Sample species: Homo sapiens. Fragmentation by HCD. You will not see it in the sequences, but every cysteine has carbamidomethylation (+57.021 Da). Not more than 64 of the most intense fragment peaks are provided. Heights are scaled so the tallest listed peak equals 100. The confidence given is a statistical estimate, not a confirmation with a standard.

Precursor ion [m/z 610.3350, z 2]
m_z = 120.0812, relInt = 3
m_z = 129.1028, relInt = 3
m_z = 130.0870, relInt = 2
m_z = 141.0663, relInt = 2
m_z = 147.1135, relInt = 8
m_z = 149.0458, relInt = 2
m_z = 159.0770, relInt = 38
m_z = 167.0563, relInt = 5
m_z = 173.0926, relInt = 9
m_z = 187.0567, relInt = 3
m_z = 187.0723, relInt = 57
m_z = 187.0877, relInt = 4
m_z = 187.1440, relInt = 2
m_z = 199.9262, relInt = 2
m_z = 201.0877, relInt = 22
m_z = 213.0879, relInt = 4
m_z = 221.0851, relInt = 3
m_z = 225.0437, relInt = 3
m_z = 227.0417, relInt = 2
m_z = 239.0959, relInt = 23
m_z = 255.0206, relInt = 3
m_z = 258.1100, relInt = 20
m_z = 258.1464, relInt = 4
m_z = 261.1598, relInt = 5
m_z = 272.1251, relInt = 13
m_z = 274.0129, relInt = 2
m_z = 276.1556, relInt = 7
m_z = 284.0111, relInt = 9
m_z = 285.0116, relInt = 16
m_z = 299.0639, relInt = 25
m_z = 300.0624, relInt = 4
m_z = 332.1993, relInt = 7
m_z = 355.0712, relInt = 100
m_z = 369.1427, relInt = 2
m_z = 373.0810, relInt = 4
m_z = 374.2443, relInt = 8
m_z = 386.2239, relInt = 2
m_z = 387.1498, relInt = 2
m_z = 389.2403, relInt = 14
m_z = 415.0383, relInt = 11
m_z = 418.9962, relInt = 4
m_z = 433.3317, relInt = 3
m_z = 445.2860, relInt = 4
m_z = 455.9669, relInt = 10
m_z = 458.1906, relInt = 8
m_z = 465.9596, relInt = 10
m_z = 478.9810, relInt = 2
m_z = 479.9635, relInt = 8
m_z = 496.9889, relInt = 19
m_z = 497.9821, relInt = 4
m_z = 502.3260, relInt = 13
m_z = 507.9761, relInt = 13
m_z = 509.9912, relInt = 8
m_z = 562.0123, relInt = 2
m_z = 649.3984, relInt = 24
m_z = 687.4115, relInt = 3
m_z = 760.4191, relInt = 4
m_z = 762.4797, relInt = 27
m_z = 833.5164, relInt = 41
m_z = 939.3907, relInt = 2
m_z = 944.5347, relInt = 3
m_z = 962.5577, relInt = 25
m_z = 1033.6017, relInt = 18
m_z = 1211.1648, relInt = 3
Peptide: DAAEALFLLEK
Match confidence: confident, 99%
Mods: none | Molecular formula: C56H90N12O18 | Explained intensity: 54% | Observed mass: 1218.655 Da | Order not fixed by the main ion series: D1-A2
What each peak is:
ion	m/z
imm F	120.08
y(1)-H2O	129.10
y(1)-NH3	130.09
y(1)	147.11
a(2)	159.08
int(AE-CO)	173.09
b(2)	187.07
int(AE)	201.09
b(3)	258.11
y(2)-H2O	258.15
int(LF)	261.16
int(AAE)	272.13
y(2)	276.16
int(ALF)	332.20
b(4)-H2O	369.14
int(LFL)	374.24
b(4)	387.15
y(3)	389.24
int(ALFL)	445.29
b(5)	458.19
y(4)	502.33
y(5)	649.40
y(6)	762.48
y(7)	833.52
y(8)	962.56
y(9)	1033.60